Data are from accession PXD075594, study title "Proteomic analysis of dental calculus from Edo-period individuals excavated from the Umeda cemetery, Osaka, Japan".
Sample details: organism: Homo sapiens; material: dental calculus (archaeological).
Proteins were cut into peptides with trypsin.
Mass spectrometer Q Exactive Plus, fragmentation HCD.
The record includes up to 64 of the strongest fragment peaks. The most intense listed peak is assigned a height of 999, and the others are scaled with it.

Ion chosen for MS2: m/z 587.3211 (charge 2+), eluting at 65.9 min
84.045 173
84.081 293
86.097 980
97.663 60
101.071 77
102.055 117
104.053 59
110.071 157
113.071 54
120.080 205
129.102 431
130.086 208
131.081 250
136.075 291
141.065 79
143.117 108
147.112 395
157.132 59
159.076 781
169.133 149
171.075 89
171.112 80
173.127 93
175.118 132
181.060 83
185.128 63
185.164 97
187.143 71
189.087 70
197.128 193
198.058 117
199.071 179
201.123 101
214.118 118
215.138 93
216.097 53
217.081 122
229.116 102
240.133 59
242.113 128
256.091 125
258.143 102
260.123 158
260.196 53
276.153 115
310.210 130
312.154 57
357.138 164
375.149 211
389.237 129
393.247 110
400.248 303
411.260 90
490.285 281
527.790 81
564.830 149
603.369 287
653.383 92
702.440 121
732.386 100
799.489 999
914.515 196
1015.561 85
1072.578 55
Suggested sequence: TGTDPVLTLEK
Certainty: confident, 99%
Modifications: none
Chemical formula: C51H88N12O19
Mass error: -1.0 ppm
Intensity explained: 75%
Bond coverage: 10 of 10
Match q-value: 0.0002
Residues the ladder does not order: none
Annotation: 84.045 = imm. E-H2O, 84.081 = imm. K-NH3, 86.097 = imm. L/I, 102.055 = imm. E, 129.102 = y1-H2O, 130.086 = y1-NH3, 131.081 = a2, 141.065 = b2-H2O, 147.112 = y1, 159.076 = b2, 169.133 = internal PV-CO, 187.143 = internal LT-CO, 189.087 = internal TD-CO, 197.128 = internal PV, 199.071 = internal TD-H2O, 215.138 = internal LT, 217.081 = internal TD, 242.113 = b3-H2O, 258.143 = y2-H2O, 260.123 = b3, 276.153 = y2, 310.210 = internal PVL, 312.154 = internal DPV, 357.138 = b4-H2O, 375.149 = b4, 389.237 = y3, 400.248 = y7++, 411.260 = internal PVLT, 490.285 = y4, 527.790 = y10-H2O++, 603.369 = y5, 653.383 = internal PVLTLE, 702.440 = y6, 799.489 = y7, 914.515 = y8, 1015.561 = y9, 1072.578 = y10